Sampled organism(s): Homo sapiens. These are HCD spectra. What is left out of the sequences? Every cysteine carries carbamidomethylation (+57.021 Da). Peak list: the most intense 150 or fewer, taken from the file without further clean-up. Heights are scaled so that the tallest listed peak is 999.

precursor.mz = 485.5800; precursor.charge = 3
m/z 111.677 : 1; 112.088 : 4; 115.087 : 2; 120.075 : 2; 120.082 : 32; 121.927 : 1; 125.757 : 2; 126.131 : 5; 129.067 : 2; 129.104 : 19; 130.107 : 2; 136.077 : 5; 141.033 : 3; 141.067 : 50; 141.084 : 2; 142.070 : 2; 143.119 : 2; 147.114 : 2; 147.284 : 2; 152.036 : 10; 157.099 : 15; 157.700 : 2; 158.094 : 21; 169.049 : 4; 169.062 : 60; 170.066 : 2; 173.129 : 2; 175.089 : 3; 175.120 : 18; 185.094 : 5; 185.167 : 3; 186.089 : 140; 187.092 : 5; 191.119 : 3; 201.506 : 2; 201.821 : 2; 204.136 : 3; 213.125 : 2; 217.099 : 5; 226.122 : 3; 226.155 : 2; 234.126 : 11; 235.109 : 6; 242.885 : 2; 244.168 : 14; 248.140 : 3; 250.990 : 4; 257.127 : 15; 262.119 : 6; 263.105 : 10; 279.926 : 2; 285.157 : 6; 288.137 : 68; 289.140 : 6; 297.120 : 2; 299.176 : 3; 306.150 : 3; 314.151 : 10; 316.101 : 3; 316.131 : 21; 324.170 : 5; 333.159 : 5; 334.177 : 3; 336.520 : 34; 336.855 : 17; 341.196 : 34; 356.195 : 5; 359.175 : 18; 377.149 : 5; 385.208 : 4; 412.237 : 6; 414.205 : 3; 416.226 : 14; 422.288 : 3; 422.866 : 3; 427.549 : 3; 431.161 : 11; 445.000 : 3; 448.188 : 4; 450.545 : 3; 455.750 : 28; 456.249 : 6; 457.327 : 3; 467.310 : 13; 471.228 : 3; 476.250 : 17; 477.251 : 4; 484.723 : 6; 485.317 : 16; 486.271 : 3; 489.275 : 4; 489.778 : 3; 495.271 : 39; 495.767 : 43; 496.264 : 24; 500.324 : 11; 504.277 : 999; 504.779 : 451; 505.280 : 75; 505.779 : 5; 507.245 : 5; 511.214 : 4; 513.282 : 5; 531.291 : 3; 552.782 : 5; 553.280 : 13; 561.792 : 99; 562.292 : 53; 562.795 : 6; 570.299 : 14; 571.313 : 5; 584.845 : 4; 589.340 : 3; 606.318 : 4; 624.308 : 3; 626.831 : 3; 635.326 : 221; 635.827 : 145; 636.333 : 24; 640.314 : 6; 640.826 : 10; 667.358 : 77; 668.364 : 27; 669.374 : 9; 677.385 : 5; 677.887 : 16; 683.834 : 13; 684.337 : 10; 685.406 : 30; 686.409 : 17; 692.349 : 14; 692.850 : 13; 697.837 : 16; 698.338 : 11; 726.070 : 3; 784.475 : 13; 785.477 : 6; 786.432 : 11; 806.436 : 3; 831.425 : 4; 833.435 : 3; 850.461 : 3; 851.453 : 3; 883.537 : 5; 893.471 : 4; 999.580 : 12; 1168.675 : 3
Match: ANFDPSRPGPPSGR
How sure: firm
Formula: C62H95N21O20
Theoretical neutral mass: 1453.7062 Da
Error: +8.2 ppm
Share of listed intensity explained: 80%
From protein: Lipolysis-stimulated lipoprotein receptor (LSR, Q86X29)
Position in protein: 413-426
Species: Homo sapiens
Order not shown by the fragments: P8-G9, P11-G13
Matched peaks: 175.120 y1, 416.226 y4, 513.282 y5, 667.358 y7, 412.237 y8^2+, 455.750 y9^2+, 504.277 y10^2+, 561.792 y11^2+, 635.326 y12^2+, 692.349 y13^2+, 186.089 b2, 333.159 b3, 448.188 b4, 495.271 y5-H2O, 248.140 y5-H2O^2+, 553.280 y6-NH3, 806.436 y8-NH3, 893.471 y9-NH3, 495.767 y10-NH3^2+, 552.782 y11-H2O^2+, 683.834 y13-NH3^2+, 169.062 b2-NH3, 316.131 b3-NH3, 431.161 b4-NH3, 158.094 a2, 157.099 int(PS-CO), 185.094 int(PS), 234.126 int(NF-CO), 235.109 int(FD-CO), 262.119 int(NF), 263.105 int(FD), 341.196 int(PSR), 377.149 int(NFD), 112.088 imm. R-NH3, 120.082 imm. F, 170.066 b2-NH3 M+1, 187.092 b2 M+1, 456.249 y9^2+ M+1, 496.264 y10-NH3^2+ M+1, 504.779 y10^2+ M+1, 505.280 y10^2+ M+2, 505.779 y10^2+ M+3, 562.292 y11^2+ M+1, 562.795 y11^2+ M+2, 635.827 y12^2+ M+1, 636.333 y12^2+ M+2, 668.364 y7 M+1, 684.337 y13-NH3^2+ M+1, 692.850 y13^2+ M+1